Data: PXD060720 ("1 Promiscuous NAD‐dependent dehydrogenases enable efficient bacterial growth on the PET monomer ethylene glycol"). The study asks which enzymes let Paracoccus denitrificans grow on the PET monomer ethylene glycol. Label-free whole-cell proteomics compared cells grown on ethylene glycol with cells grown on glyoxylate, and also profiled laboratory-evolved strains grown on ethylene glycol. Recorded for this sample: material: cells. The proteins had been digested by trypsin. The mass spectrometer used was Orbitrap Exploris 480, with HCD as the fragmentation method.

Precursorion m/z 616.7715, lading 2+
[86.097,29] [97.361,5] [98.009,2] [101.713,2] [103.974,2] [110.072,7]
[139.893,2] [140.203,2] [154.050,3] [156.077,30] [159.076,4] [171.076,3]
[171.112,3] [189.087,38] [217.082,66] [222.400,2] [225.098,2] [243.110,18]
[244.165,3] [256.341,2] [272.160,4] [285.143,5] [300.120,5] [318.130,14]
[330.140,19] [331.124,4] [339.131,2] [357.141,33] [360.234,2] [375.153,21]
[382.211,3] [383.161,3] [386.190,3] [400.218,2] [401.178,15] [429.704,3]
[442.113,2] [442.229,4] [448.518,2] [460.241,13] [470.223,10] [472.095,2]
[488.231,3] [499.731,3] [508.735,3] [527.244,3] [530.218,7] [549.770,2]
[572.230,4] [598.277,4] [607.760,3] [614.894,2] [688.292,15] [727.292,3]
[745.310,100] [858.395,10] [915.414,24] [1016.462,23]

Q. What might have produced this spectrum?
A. SETGIGASEASSH [99%]

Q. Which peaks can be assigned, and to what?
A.
imm. L/I 86.10
imm. H 110.07
y1 156.08
internal TG 159.08
internal GI 171.11
a2 189.09
b2 217.08
y2-H2O 225.10
y2 243.11
internal TGI 272.16
b3-H2O 300.12
b3 318.13
y3 330.14
b4-H2O 357.14
b4 375.15
y4 401.18
y9 2+ 429.70
a5 460.24
b5-H2O 470.22
b5 488.23
y11-H2O 2+ 499.73
y11 2+ 508.74
b6-H2O 527.24
y5 530.22
b7-H2O 598.28
y7 688.29
y8 745.31
y9 858.40
y10 915.41
y11 1016.46

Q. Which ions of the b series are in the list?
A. b2, b3, b4 and b5.

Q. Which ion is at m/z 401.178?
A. That peak, m/z 401.178, is y4: the last 4 residues (ASSH), charge 1+.